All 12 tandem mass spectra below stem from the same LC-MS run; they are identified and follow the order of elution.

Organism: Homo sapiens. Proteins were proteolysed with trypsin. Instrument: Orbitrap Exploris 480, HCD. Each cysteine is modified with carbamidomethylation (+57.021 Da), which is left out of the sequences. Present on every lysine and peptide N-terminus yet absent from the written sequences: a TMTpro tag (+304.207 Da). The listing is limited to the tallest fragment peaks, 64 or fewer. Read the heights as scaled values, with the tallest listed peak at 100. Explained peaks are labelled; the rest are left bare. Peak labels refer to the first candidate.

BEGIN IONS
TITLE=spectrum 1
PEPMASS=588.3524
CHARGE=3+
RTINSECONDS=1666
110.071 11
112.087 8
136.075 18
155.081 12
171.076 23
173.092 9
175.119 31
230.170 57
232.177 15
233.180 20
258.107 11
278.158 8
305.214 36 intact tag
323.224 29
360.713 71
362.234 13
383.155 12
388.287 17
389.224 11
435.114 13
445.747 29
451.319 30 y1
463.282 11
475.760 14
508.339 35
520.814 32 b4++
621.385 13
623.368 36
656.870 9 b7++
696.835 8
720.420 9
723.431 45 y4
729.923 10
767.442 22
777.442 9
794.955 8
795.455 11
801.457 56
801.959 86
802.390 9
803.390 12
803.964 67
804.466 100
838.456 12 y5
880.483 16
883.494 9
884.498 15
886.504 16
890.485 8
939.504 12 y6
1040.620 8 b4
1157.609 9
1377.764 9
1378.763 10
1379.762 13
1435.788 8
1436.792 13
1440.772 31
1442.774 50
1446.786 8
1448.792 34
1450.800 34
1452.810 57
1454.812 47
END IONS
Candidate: SKTDGSQK
Assignment confidence: 90%
Chemical formula: C57[13C]21H134N14[15N]6O24
Intensity explained: 12%
Measured neutral mass: 1762.035 Da
Order not shown by the fragments: S1-K2, G5-Q7

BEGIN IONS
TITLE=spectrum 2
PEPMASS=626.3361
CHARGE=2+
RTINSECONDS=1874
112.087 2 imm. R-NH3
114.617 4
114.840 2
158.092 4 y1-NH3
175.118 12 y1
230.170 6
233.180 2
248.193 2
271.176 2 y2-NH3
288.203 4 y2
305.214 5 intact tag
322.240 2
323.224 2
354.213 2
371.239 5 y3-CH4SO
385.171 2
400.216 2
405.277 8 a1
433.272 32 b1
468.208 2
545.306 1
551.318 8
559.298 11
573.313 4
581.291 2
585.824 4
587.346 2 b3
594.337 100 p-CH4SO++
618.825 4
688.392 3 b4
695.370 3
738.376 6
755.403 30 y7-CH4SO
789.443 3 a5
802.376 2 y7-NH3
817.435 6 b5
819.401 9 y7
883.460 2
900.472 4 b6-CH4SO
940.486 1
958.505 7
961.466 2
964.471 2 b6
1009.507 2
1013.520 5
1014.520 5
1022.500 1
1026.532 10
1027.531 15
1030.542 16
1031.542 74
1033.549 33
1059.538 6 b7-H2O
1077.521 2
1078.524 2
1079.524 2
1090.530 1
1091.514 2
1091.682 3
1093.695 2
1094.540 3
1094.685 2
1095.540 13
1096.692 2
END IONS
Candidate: QPGTEM(ox)LR
Assignment confidence: 99%
Chemical formula: C46[13C]7H91N13[15N]2O17S
Intensity explained: 46%
Measured neutral mass: 1250.658 Da
Order not shown by the fragments: P2-G3

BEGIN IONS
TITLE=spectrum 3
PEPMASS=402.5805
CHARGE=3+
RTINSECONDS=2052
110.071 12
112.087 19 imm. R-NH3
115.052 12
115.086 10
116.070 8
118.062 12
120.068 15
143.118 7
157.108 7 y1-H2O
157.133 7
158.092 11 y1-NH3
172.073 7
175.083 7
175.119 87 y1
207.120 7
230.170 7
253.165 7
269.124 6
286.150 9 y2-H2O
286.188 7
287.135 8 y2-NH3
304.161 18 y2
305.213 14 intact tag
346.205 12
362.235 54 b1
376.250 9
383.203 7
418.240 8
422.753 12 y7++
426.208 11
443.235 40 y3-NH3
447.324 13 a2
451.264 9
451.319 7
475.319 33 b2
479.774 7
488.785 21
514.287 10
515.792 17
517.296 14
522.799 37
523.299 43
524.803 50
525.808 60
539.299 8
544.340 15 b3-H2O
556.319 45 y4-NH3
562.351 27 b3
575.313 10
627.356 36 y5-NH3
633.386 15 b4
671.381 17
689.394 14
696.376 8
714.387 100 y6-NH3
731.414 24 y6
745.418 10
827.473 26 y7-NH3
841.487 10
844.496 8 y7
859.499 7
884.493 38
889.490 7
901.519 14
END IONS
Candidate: GLSAIRER
Assignment confidence: 99%
Chemical formula: C45[13C]7H93N15[15N]2O15
Intensity explained: 51%
Measured neutral mass: 1204.720 Da
Order not shown by the fragments: I5-R6

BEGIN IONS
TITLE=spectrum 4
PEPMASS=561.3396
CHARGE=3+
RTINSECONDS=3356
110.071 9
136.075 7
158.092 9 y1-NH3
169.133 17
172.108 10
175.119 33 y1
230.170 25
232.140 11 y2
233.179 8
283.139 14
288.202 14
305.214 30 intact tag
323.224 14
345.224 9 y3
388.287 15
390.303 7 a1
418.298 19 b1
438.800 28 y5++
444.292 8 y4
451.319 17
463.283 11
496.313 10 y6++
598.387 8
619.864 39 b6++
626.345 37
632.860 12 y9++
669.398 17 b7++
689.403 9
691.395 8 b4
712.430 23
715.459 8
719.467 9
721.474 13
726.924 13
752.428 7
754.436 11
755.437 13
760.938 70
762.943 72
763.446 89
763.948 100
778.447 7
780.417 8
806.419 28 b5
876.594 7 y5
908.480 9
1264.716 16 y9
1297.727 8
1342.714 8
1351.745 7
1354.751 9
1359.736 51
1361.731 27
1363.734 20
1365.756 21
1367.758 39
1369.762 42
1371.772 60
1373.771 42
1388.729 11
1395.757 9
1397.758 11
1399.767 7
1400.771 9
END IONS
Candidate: LGSEDKVLGR
Assignment confidence: 99%
Chemical formula: C61[13C]14H130N16[15N]4O22
Intensity explained: 22%
Measured neutral mass: 1680.997 Da
Order not shown by the fragments: G2-E4

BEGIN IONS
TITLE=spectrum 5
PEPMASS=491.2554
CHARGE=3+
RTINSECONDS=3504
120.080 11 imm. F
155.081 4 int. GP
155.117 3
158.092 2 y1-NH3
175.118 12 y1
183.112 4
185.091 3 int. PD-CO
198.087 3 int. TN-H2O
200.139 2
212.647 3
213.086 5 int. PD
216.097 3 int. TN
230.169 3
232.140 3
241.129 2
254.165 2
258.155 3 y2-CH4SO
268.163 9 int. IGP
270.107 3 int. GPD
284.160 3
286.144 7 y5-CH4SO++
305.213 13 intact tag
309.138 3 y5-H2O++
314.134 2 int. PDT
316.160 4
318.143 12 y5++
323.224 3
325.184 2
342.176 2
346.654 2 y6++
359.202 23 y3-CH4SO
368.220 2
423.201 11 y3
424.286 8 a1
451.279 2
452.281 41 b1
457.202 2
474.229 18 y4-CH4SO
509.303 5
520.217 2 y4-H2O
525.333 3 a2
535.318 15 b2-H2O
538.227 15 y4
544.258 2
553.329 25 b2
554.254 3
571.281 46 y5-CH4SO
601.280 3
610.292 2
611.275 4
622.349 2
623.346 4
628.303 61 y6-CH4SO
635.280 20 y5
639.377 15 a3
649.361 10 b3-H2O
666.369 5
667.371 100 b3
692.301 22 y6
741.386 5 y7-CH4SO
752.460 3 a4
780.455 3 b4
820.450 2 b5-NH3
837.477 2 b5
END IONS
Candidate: FTNIGPDTM(ox)R
Assignment confidence: 99%
Chemical formula: C57[13C]7H103N15[15N]2O20S
Intensity explained: 88%
Measured neutral mass: 1470.744 Da
Order not shown by the fragments: T8-M9

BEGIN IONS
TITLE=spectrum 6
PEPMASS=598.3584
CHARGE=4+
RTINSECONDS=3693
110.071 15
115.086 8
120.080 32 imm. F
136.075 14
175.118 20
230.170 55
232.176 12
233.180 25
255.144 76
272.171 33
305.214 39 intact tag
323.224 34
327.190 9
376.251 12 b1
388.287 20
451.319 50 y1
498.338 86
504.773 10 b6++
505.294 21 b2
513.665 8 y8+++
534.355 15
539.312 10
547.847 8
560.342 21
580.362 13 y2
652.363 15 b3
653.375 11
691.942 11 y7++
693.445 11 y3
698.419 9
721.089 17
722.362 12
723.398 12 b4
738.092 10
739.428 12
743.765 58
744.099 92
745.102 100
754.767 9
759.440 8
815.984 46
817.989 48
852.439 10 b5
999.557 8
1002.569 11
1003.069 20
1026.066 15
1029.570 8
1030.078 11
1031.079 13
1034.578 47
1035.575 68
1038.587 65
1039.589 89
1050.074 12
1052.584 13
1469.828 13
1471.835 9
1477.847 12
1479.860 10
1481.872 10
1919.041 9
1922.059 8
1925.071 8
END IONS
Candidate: AEFAERSVAKLEK
Assignment confidence: 90%
Chemical formula: C89[13C]21H183N21[15N]6O30
Intensity explained: 15%
Measured neutral mass: 2389.404 Da
Order not shown by the fragments: S7-K10

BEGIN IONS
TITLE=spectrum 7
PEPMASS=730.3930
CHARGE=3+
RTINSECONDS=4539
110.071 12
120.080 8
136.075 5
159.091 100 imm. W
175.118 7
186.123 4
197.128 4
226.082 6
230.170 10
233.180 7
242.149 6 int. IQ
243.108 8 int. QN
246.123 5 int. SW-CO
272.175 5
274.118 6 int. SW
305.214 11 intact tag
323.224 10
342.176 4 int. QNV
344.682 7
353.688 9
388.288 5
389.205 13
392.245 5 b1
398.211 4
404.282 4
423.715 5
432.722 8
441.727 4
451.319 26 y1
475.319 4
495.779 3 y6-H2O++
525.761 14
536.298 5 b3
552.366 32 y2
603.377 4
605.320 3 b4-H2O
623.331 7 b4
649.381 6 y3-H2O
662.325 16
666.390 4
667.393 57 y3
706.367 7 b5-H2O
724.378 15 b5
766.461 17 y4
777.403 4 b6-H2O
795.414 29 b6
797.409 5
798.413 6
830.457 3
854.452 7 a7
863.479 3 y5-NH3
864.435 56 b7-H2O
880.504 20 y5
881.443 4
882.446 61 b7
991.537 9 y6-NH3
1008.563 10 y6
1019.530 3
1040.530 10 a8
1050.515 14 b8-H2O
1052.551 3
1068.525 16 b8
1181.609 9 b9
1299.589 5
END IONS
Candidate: SGSSTASWIQNVDTK
Assignment confidence: 99%
Chemical formula: C82[13C]14H155N21[15N]4O32
Intensity explained: 73%
Measured neutral mass: 2188.157 Da
Order not shown by the fragments: G2-S3

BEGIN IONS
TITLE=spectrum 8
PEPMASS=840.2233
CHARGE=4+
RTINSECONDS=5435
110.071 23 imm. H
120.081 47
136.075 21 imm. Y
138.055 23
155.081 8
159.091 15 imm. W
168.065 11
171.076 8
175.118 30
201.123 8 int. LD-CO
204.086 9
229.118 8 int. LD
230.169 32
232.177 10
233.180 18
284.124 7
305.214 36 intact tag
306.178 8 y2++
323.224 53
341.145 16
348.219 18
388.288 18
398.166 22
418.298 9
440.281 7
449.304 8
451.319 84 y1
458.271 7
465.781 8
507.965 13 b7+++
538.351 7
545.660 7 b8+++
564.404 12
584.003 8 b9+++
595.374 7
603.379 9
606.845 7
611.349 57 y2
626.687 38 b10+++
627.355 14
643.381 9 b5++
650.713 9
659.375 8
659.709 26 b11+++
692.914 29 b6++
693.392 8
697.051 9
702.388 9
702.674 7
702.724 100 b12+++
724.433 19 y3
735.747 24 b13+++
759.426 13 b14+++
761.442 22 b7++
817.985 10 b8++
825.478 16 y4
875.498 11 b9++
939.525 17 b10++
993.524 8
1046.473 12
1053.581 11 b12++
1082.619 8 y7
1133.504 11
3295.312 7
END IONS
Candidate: KAYWQVHLDQVEVASGLTLCK
Assignment confidence: 99%
Chemical formula: C134[13C]21H248N32[15N]6O41S
Intensity explained: 56%
Measured neutral mass: 3356.864 Da
Order not shown by the fragments: K1-Q5, S15-L17

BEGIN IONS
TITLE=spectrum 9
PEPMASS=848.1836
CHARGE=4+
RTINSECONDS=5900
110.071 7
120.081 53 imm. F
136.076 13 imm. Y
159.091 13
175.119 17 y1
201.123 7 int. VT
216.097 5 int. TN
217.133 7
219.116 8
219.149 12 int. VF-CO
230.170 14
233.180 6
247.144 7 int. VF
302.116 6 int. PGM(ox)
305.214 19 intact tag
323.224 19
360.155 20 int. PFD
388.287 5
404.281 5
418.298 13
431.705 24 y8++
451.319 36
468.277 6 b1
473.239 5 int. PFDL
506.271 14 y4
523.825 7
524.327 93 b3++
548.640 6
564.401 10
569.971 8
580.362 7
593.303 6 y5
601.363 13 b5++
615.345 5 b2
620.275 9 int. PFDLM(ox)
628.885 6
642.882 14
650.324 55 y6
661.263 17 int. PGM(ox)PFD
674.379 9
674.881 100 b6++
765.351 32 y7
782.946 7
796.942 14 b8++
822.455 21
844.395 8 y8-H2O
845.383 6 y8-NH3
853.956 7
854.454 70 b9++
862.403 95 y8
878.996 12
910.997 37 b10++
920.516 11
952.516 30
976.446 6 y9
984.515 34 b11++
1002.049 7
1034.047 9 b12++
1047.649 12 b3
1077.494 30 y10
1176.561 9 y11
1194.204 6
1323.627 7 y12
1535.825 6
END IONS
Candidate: YFKPGM(ox)PFDLM(ox)VFVTNPDGSPAYR
Assignment confidence: 99%
Chemical formula: C145[13C]14H235N31[15N]4O42S2
Intensity explained: 74%
Measured neutral mass: 3388.705 Da
Order not shown by the fragments: P4-G5, P7-F8, P21-Y23

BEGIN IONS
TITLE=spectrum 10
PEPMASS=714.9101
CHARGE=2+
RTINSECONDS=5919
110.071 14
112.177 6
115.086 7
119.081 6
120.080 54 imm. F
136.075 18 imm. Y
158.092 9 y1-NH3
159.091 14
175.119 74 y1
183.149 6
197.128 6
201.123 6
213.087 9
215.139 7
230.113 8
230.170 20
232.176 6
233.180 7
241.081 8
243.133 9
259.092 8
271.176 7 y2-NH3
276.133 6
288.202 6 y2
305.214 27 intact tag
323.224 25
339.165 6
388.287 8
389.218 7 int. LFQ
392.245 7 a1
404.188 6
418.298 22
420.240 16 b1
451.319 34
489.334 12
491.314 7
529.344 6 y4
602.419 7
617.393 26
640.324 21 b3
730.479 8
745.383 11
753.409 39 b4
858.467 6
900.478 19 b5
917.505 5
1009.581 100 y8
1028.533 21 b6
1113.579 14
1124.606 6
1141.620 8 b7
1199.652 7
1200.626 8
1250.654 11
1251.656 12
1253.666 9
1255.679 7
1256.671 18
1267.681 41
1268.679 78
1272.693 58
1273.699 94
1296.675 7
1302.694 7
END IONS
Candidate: DGYLFQLLR
Assignment confidence: 99%
Chemical formula: C61[13C]7H106N14[15N]2O17
Intensity explained: 38%
Measured neutral mass: 1427.806 Da
Order not shown by the fragments: G2-Y3

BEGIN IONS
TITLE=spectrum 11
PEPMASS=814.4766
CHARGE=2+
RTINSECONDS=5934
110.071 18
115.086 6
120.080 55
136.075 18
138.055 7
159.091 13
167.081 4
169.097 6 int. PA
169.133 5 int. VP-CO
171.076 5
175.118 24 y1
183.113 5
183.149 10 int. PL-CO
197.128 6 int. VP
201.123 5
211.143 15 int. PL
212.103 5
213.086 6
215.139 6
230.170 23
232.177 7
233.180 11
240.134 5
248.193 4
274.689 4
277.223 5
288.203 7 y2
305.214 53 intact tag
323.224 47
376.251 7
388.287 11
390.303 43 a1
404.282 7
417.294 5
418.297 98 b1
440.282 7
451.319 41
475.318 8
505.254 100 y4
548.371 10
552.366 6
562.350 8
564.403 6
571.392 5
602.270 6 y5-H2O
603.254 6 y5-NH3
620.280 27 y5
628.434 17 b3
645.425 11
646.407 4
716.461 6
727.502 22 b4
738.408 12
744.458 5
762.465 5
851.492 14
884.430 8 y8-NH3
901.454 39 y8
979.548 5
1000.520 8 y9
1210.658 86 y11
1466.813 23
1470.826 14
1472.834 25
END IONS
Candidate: LPLVPALDGCLR
Assignment confidence: 99%
Chemical formula: C67[13C]7H127N17[15N]2O19S
Intensity explained: 54%
Measured neutral mass: 1626.939 Da
Order not shown by the fragments: P2-L3, P5-L7, G9-C10

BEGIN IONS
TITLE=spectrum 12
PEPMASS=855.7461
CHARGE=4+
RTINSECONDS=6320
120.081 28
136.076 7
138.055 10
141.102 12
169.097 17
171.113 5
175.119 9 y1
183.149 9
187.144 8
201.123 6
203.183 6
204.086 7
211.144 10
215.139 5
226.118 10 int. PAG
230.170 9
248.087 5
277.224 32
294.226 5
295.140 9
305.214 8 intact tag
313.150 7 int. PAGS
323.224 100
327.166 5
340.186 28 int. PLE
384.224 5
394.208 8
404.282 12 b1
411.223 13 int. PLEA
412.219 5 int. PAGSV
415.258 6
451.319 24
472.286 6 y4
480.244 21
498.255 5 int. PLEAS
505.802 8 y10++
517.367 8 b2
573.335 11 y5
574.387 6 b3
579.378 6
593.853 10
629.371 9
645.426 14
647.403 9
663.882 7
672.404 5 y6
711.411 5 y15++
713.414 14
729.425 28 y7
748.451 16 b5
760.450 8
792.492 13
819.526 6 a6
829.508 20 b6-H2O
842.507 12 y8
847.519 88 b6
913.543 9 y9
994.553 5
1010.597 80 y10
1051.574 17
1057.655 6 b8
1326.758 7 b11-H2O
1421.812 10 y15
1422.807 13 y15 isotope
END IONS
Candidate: VLGSSVPLEASVLVTIEPAGSVPALGVTPTVR
Assignment confidence: 90%
Chemical formula: C148[13C]7H264N36[15N]2O47
Intensity explained: 48%
Measured neutral mass: 3418.955 Da
Order not shown by the fragments: P7-L8, E9-E17, P18-V22, P29-V31